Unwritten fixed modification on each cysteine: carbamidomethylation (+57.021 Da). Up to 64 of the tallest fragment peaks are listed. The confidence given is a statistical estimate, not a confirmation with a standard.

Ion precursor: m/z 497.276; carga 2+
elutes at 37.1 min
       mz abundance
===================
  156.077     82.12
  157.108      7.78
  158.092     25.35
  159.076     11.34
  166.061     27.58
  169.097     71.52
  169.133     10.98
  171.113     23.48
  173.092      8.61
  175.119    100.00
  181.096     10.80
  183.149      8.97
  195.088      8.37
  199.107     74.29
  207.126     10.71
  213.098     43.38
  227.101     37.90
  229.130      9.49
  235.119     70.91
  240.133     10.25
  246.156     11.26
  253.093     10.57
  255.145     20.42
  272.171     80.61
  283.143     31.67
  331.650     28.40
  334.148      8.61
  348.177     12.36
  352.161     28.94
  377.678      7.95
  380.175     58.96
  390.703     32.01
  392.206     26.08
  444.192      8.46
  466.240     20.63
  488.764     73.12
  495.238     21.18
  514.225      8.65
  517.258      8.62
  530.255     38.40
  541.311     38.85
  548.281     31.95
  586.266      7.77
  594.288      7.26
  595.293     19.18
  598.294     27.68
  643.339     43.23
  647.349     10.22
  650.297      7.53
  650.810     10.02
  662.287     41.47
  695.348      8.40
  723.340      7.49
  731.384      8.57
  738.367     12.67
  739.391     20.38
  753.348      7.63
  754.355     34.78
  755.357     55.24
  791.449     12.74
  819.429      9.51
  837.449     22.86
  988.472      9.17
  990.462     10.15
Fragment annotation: 157.11: y1-H2O; 158.09: y1-NH3; 175.12: y1; 229.13: y2-NH3; 246.16: y2; 488.76: precursor-NH3 2+; 548.28: b4; 647.35: b5; 731.38: b6-NH3; 738.37: y6; 819.43: b7; 837.45: y7
Top hit: RVYEVTAR, firm
Monoisotopic mass: 992.5403 Da; Share of listed intensity explained: 19%; Bond coverage: 6 of 7; Taxon: Ruegeria pomeroyi
Further peaks fit a co-eluting peptide: VDHIEEPR (2+), giving 272.17: y2; 352.16: b3; 530.26: y4; 594.29: b5; 643.34: y5

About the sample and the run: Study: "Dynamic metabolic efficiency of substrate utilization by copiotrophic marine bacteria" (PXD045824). Species in the dataset: Alteromonas macleodii and Ruegeria pomeroyi DSS-3. Digest: trypsin. Acquired on Orbitrap Fusion.